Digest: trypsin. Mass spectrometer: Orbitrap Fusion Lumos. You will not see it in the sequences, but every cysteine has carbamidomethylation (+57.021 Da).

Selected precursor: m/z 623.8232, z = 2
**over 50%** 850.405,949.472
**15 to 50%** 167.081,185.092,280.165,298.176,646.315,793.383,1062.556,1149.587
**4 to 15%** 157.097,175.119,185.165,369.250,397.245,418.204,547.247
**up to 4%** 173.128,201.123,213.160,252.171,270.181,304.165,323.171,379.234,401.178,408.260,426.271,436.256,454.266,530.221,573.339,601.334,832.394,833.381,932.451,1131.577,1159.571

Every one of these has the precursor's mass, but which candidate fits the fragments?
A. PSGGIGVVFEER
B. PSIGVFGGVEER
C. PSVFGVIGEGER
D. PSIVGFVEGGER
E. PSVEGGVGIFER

PSIVGFVEGGER, choice D. b and y ions matched: 5 for A, 11 for B, 6 for C, 15 for D and 5 for E.

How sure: 99%
Fragment annotation: 175.12 y(1) +R; 304.17 y(2) +E; 418.20 y(4) +GG; 547.25 y(5) +E; 646.32 y(6) +V; 793.38 y(7) +F; 850.41 y(8) +G; 949.47 y(9) +V; 1062.56 y(10) +I; 1149.59 y(11) +S; 185.09 b(2) +PS; 298.18 b(3) +I; 397.25 b(4) +V; 454.27 b(5) +G; 601.33 b(6) +F; 401.18 y(4)-NH3; 530.22 y(5)-NH3; 832.39 y(8)-H2O; 833.38 y(8)-NH3; 932.45 y(9)-NH3; 1131.58 y(11)-H2O; 167.08 b(2)-H2O; 280.17 b(3)-H2O; 379.23 b(4)-H2O; 436.26 b(5)-H2O; 157.10 a(2); 270.18 a(3); 369.25 a(4); 426.27 a(5); 573.34 a(6); 173.13 internal SI-CO; 185.17 internal IV-CO; 201.12 internal SI; 213.16 internal IV